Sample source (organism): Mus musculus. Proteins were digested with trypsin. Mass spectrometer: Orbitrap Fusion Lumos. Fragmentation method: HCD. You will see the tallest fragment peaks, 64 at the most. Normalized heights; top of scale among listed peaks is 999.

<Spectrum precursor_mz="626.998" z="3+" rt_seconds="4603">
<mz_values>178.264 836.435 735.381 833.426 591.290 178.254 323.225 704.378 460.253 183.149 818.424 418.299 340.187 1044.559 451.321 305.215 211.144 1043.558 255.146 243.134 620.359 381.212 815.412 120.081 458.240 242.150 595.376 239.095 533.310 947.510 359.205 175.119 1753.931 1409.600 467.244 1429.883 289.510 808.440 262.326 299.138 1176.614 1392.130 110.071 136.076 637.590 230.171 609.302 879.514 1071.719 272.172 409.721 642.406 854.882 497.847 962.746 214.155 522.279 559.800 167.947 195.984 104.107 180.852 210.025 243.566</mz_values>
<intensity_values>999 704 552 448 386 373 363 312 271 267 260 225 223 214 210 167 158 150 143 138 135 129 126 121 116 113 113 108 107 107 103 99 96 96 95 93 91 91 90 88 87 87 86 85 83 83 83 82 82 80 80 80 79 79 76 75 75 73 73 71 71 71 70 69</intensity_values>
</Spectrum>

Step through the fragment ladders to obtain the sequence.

For precursor m/z 626.998 and charge 3+: neutral mass 1877.972 Da.

y ladder as read from the C-terminus, with water plus a proton (19.018) as the base:
y1 175.119: +156.101 = R
y2 272.172: +97.053 = P
y3 359.205: +87.033 = S
y4 460.253: +101.048 = T
y5 591.290: +131.037 = M
y6 704.378: +113.088 = L/I
y7 833.426: +129.048 = E
y9 1043.558: +210.132 = possibly L/I + P (order not shown)
Step from the final y ion to the whole peptide (MH+): 835.42 = a gap, not read here

Take a proton (1.007) as the start and read the b series from the N-terminus:
b1 418.299: +417.292 = L/I with the terminal +304.21
b3 620.359: +202.060 = possibly A + M, or D + S (order not shown)
b4 735.381: +115.022 = D
b5 836.435: +101.054 = T

Partial sequence: (tmtpro)-L{202.060}DT{210.132}ELMTSPR. L stands for leucine or isoleucine, which have the same mass.

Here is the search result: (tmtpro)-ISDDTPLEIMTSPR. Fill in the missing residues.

202.060: SD, 202.059 by calculation
210.132: PL, 210.137 by calculation
The whole peptide comes to 1877.973 Da, against 1877.972 measured.

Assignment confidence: high, 99%
Assignments: y1 = 175.119; y2 = 272.172; y3 = 359.205; y4 = 460.253; y5 = 591.290; y6 = 704.378; y7 = 833.426; y9 = 1043.558; y9 2+ = 522.279; b1 = 418.299; b3 = 620.359; b4 = 735.381; b5 = 836.435; y2-NH3 = 255.146; y7-H2O = 815.412; b5-H2O = 818.424; a5 = 808.440; internal PLE = 340.187; cleaved tag = 305.215